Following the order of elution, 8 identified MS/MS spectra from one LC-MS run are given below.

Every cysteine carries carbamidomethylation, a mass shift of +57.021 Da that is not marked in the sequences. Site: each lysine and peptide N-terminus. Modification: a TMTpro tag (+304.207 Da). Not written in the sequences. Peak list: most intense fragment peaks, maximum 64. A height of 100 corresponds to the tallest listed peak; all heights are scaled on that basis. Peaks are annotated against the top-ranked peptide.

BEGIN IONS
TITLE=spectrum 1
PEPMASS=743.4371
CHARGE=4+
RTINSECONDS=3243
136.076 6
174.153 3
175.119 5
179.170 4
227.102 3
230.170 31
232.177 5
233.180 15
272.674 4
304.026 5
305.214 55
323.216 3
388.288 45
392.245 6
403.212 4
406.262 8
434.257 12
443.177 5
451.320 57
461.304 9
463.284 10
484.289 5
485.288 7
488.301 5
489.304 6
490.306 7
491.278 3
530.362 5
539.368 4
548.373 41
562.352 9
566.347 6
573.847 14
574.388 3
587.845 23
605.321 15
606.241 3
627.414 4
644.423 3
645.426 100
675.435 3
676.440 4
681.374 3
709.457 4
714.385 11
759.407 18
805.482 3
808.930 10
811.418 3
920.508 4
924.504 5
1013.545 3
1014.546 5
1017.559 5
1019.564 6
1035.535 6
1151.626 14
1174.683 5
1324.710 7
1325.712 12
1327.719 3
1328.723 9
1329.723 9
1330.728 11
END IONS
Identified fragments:
136.076 immonium Y
227.102 internal PE
305.214 tag ion
323.216 y(3)²⁺
406.262 a(1)
434.257 b(1)
443.177 internal PETD
451.320 y(1)
463.284 a(2)
490.306 y(7)³⁺
491.278 b(2)
530.362 y(2)-H2O
539.368 y(4)²⁺
548.373 y(2)
587.845 b(5)²⁺
605.321 b(3)
606.241 internal PETDY
627.414 y(3)-H2O
645.426 y(3)
709.457 internal YLK
808.930 b(9)²⁺
1174.683 b(5)
Interpretation: EGNHKPETDYLKPPK as its M+1 isotope (99%)
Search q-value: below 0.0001; Protein's organism: Rattus norvegicus; Precursor neutral mass: 2969.719 Da (M+1 peak); Residues whose order the peaks leave open: H4-K5, P6-T8, Y10-L11

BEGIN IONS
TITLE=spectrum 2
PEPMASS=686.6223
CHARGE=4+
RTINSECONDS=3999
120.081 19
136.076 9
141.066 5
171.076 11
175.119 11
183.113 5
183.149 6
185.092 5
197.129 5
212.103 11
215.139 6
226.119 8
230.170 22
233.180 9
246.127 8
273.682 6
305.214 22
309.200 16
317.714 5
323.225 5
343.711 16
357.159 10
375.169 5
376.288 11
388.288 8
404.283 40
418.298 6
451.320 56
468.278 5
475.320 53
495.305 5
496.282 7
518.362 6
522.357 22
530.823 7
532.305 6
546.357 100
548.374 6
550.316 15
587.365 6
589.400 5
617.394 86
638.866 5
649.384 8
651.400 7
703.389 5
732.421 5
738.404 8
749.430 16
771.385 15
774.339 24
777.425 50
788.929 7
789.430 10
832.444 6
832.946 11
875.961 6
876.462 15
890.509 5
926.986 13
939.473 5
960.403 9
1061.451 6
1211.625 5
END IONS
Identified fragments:
197.129 internal LT-H2O
215.139 internal LT
305.214 tag ion
357.159 internal CLT-H2O
375.169 internal CLT
376.288 a(1)
404.283 b(1)
451.320 y(1)
475.320 b(2)
518.362 a(3)
522.357 y(2)
546.357 b(3)
589.400 a(4)
617.394 b(4)
651.400 y(3)
738.404 y(10)²⁺
749.430 a(5)
777.425 b(5)
788.929 y(11)²⁺
789.430 y(11)²⁺ iso1
832.444 y(12)²⁺
832.946 y(12)²⁺ iso1
875.961 y(13)²⁺
876.462 y(13)²⁺ iso1
890.509 b(6)
Interpretation: VAAACLTSSTAERPLEEEAK as its M+2 isotope (99%)
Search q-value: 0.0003; Protein's organism: Rattus norvegicus; Precursor neutral mass: 2742.460 Da (M+2 peak); Residues whose order the peaks leave open: A11-E17

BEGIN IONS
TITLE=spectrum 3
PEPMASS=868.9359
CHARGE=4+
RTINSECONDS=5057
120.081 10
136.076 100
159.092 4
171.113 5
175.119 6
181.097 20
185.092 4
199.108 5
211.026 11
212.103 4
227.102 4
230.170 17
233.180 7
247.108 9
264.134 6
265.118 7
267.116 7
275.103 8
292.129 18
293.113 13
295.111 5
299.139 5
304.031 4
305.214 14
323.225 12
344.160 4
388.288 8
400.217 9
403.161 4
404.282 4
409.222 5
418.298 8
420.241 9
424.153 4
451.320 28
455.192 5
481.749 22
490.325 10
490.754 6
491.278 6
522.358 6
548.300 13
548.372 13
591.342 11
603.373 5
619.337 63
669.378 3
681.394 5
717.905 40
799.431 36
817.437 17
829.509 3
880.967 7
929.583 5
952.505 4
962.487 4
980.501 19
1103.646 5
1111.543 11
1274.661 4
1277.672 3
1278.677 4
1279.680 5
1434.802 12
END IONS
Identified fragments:
120.081 immonium F
136.076 immonium Y
171.113 internal PT-CO
181.097 internal PT-H2O
185.092 internal PS
199.108 internal PT
247.108 internal TY-H2O
264.134 internal YQ-CO
265.118 internal TY
275.103 internal YE-H2O
292.129 internal YQ
293.113 internal YE
305.214 tag ion
420.241 b(1)
451.320 y(1)
455.192 internal YQY
491.278 b(2)
548.300 b(3)
548.372 y(2)
591.342 a(4)
619.337 b(4)
669.378 y(9)²⁺
717.905 y(10)²⁺
799.431 y(11)²⁺
817.437 b(6)
880.967 y(12)²⁺
929.583 y(5)
952.505 a(7)
962.487 b(7)-H2O
980.501 b(7)
1103.646 y(7)
1434.802 y(10)
Interpretation: DAGAPTYM[Oxidation]YEYQYYPSFSSPQRPK as its M+2 isotope (90%)
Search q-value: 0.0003; Protein's organism: Rattus norvegicus; Precursor neutral mass: 3471.714 Da (M+2 peak); Residues whose order the peaks leave open: P5-T6, M8-Q12, S16-F17, P20-R22

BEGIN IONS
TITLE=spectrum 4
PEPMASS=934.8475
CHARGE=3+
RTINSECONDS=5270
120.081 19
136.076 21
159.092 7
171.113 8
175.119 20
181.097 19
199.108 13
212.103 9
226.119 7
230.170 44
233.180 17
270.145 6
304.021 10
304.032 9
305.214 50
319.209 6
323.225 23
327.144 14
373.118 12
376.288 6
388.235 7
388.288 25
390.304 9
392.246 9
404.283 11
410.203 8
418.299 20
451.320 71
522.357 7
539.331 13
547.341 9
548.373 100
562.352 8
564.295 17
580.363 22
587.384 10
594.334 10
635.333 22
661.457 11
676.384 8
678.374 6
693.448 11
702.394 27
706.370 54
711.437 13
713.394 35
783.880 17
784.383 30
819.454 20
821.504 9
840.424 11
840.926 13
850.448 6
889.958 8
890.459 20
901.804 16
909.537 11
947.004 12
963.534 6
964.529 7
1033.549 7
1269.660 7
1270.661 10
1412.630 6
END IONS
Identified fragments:
120.081 immonium F
136.076 immonium Y
305.214 tag ion
373.118 internal PCD
390.304 a(1)
418.299 b(1)
451.320 y(1)
547.341 b(2)
548.373 y(2)
676.384 b(3)
711.437 y(3)
783.880 b(10)²⁺
784.383 b(10)²⁺ iso1
840.424 b(11)²⁺
840.926 b(11)²⁺ iso1
889.958 b(12)²⁺
890.459 b(12)²⁺ iso1
909.537 y(5)
Interpretation: IEEFQSRPCDIVIPTYPK as its M+2 isotope (99%)
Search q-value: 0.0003; Protein's organism: Rattus norvegicus; Precursor neutral mass: 2801.521 Da (M+2 peak); Residues whose order the peaks leave open: F4-D10, P14-T15

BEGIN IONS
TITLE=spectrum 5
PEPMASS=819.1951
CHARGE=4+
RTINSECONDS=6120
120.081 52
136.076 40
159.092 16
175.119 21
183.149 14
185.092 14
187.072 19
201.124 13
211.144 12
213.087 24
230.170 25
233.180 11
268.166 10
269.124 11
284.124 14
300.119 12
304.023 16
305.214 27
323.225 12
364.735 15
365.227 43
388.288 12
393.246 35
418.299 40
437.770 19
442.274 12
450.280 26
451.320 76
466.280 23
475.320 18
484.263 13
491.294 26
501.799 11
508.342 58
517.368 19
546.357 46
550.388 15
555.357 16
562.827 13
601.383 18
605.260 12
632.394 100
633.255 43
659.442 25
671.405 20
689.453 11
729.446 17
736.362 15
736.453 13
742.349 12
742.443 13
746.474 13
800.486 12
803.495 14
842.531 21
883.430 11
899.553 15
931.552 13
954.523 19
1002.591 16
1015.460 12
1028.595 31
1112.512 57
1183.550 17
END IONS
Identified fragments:
120.081 immonium F
136.076 immonium Y
284.124 internal PDA
305.214 tag ion
418.299 b(1)
451.320 y(1)
475.320 b(2)
508.342 y(2)
546.357 b(3)
659.442 b(4)
671.405 y(3)
742.443 y(4)
746.474 b(5)
803.495 b(6)
931.552 b(8)
954.523 y(6)
1002.591 b(9)
Interpretation: LGALSGAGALSLATYGAHGAQFPDAYGK as its M+1 isotope (90%)
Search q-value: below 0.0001; Protein's organism: Rattus norvegicus; Precursor neutral mass: 3272.751 Da (M+1 peak); Residues whose order the peaks leave open: A7-G8, L10-F22, P23-D24

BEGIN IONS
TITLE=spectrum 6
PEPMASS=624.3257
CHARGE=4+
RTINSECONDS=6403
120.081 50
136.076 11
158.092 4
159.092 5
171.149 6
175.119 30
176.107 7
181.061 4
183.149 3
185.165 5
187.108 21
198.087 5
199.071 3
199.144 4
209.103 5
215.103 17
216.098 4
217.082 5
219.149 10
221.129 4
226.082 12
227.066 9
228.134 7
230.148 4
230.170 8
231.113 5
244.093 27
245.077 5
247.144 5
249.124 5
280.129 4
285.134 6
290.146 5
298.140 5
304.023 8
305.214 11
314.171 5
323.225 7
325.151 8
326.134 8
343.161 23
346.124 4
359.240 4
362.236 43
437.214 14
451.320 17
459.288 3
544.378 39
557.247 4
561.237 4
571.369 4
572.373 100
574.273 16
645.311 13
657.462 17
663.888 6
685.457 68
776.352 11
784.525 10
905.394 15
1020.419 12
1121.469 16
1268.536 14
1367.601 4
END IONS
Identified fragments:
120.081 immonium F
158.092 y(1)-NH3
171.149 internal VV-CO
175.119 y(1)
187.108 internal DV-CO
199.071 internal TD-H2O
199.144 internal VV
209.103 internal AH
215.103 internal DV
216.098 internal QD-CO
217.082 internal TD
219.149 internal VF-CO
221.129 internal FT-CO
227.066 internal DE-H2O
228.134 internal VQ
231.113 internal FT-H2O
244.093 internal QD
245.077 internal DE
247.144 internal VF
249.124 internal FT
285.134 internal HF
290.146 y(2)
305.214 tag ion
314.171 internal DVV
343.161 internal VQD
346.124 internal TDE
362.236 b(1)
437.214 y(3)
459.288 b(2)
544.378 a(3)
557.247 y(4)-NH3
561.237 y(9)²⁺
572.373 b(3)
574.273 y(4)
645.311 y(5)
657.462 a(4)
685.457 b(4)
776.352 y(6)
784.525 b(5)
905.394 y(7)
1020.419 y(8)
1121.469 y(9)
1268.536 y(10)
1367.601 y(11)
Interpretation: GPLLVQDVVFTDEMAHFDR as its M+1 isotope (99%)
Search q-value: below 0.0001; Precursor neutral mass: 2493.274 Da (M+1 peak); Residues whose order the peaks leave open: Q6-V8

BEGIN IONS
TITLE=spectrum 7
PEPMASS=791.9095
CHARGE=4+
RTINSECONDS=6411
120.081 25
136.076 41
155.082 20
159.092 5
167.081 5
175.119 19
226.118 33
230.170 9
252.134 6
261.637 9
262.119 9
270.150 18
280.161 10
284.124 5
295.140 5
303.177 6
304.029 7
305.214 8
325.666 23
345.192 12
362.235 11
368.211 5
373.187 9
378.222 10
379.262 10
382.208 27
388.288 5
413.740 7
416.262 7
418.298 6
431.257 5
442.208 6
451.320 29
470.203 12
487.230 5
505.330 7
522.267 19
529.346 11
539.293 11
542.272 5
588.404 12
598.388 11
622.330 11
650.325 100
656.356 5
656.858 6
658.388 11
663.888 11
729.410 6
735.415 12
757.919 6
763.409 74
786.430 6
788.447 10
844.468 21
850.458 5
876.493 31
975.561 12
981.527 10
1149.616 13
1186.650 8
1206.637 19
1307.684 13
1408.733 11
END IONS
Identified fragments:
120.081 immonium F
136.076 immonium Y
155.082 internal PG
159.092 immonium W
175.119 y(1)
226.118 internal PGA
262.119 internal FN
303.177 y(2)
305.214 tag ion
362.235 b(1)
373.187 internal PGAF
416.262 y(3)
487.230 internal PGAFN
522.267 b(2)
529.346 y(4)
622.330 a(3)
650.325 b(3)
658.388 y(5)
735.415 a(4)
763.409 b(4)
844.468 y(6)
876.493 b(5)
975.561 b(6)
981.527 y(7)
1149.616 y(9)
1206.637 y(10)
1307.684 y(11)
1408.733 y(12)
Interpretation: GCQLLVYPGAFNMTTGPAHWELLQR as its M+1 isotope (98%)
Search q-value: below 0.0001; Protein's organism: Rattus norvegicus; Precursor neutral mass: 3163.609 Da (M+1 peak); Residues whose order the peaks leave open: Y7-M13, P17-A18

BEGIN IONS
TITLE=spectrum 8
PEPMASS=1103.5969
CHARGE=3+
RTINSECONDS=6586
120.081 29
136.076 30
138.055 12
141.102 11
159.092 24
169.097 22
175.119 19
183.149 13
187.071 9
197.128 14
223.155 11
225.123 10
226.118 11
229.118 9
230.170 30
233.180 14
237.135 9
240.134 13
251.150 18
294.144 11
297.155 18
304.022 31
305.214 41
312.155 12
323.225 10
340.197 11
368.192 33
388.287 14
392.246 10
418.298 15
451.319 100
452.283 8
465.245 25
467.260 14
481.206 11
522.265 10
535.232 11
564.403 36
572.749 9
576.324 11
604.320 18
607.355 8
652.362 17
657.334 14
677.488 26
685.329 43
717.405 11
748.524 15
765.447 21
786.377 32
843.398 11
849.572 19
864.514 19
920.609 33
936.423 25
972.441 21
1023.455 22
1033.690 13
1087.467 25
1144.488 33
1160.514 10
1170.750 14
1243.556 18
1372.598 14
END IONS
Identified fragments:
136.076 immonium Y
141.102 internal PA-CO
169.097 internal PA
187.071 internal GE
197.128 internal VP
223.155 internal HL-CO
229.118 internal VE
237.135 internal VH
240.134 internal PAA
251.150 internal HL
297.155 internal PAAG
305.214 tag ion
368.192 internal PAAGA
451.319 y(1)
465.245 b(1)
467.260 internal PAAGAV
522.265 b(2)
564.403 y(2)
657.334 a(3)
677.488 y(3)
685.329 b(3)
748.524 y(4)
786.377 b(4)
843.398 b(5)
849.572 y(5)
920.609 y(6)
972.441 b(6)
1033.690 y(7)
1087.467 b(7)
1144.488 b(8)
1170.750 y(8)
1243.556 b(9)
1372.598 b(10)
Interpretation: CGYTGEDGVEISVPAAGAVHLATALLK as its M+1 isotope (99%)
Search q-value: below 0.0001; Protein's organism: Rattus norvegicus; Precursor neutral mass: 3307.769 Da (M+1 peak); Residues whose order the peaks leave open: I11-V19

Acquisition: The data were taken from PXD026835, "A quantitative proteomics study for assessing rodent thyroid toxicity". The sample derives from Rattus norvegicus. Experimental condition: strain: Wistar (RjHan:WI), male; material: liver; fraction: 2. For digestion, trypsin was used. Spectra were recorded on Q Exactive HF using HCD fragmentation.